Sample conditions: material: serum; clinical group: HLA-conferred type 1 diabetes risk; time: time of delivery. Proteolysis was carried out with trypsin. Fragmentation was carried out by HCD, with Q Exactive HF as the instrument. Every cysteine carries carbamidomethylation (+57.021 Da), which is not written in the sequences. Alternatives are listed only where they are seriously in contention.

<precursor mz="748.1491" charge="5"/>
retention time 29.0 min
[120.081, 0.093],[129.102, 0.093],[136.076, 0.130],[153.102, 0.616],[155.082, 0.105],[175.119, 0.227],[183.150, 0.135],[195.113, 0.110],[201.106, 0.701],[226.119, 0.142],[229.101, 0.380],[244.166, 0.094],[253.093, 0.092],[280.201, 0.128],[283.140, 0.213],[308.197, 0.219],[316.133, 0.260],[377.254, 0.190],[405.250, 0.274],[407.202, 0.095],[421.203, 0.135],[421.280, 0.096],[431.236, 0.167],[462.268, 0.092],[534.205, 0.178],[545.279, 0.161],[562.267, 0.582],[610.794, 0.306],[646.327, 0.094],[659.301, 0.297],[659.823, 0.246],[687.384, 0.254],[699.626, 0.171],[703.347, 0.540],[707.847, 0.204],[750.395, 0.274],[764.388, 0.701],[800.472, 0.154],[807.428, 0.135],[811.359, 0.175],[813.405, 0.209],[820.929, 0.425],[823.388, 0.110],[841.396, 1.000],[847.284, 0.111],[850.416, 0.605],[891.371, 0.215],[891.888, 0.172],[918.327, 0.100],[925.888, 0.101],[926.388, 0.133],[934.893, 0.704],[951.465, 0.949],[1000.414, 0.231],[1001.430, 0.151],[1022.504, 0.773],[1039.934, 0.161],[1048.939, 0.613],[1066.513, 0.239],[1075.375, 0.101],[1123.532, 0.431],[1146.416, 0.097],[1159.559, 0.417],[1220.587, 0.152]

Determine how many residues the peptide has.
Residue count: 35.

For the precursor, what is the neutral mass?
3735.709 Da [(m/z − 1.00728) × 5].

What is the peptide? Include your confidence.
DHSHGPPLPQGPPPLLPMSCSSCQHATFGTNGAQR - almost certain

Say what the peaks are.
imm(F) (120.081) | internal GP (155.082) | y1 (175.119) | internal PP (195.113) | internal PM-CO (201.106) | internal PQ (226.119) | internal PM (229.101) | b2 (253.093) | internal PQG (283.140) | internal PPL (308.197) | b6++ (316.133) | internal PPLP (405.250) | b8++ (421.203) | internal PPLL (421.280) | y4 (431.236) | b5 (534.205) | y5 (545.279) | b11++ (562.267) | b12++ (610.794) | y6 (646.327) | y19+++ (699.626) | y7 (703.347) | b14++ (707.847) | b15++ (764.388) | y15++ (811.359) | a8 (813.405) | b16++ (820.929) | b8-H2O (823.388) | b8 (841.396) | y8 (850.416) | y16++ (891.371) | y17-H2O++ (925.888) | y17-H2O++ 13C (926.388) | y17++ (934.893) | y9 (951.465) | y18++ (1000.414) | y10 (1022.504) | y19-H2O++ (1039.934) | y19++ (1048.939) | b10 (1066.513) | b11 (1123.532) | y11 (1159.559) | b12 (1220.587)

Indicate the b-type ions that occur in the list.
b2, b5, b6, b8, b10, b11, b12, b14, b15 and b16.

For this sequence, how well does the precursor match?
0.0 ppm, based on a calculated m/z of 748.1491.

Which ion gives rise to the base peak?
The signal at m/z 841.396 corresponds to b8, namely the first 8 residues (DHSHGPPL), charge 1+.

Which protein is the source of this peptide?
Histidine-rich glycoprotein (HRG, P04196), residues 305 to 339.